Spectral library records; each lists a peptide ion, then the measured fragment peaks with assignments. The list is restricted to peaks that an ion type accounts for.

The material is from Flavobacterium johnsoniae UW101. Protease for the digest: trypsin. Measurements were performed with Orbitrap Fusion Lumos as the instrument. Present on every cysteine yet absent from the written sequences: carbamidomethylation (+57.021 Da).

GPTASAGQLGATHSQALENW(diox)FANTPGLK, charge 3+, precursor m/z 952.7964
<peaks>
171.112/8% [int LG]
173.091/4% [int TA]
181.096/13% [int PT-H2O]
186.086/6% [int GQ]
199.107/6% [int PT]
216.097/9% [int SQ]
228.133/5% [a3]
238.118/32% [b3-H2O]
256.128/30% [b3]
260.196/7% [y2]
268.164/13% [int PGL]
287.134/6% [int SQA]
299.171/7% [a4]
309.154/13% [b4-H2O]
317.217/11% [y3]
327.165/7% [b4]
333.118/4% [int NW(diox)]
344.155/4% [int SAGQ]
396.186/7% [b5-H2O]
396.258/5% [y4-H2O]
414.269/100% [y4]
454.202/5% [int THSQ]
467.223/7% [b6-H2O]
480.185/4% [int NW(diox)F]
515.316/16% [y5]
629.358/10% [y6]
700.394/14% [y7]
847.461/9% [y8]
1048.503/6% [y9-NH3]
1065.530/6% [y9]
1162.543/5% [y10-NH3]
1179.569/11% [y10]
1291.596/4% [y11-NH3]
1308.611/10% [y11]
1421.689/6% [y12]
1422.693/7% [y12 M+1]
1492.725/6% [y13]
1493.730/6% [y13 M+1]
1707.814/7% [y15]
</peaks>
Conf.: 90%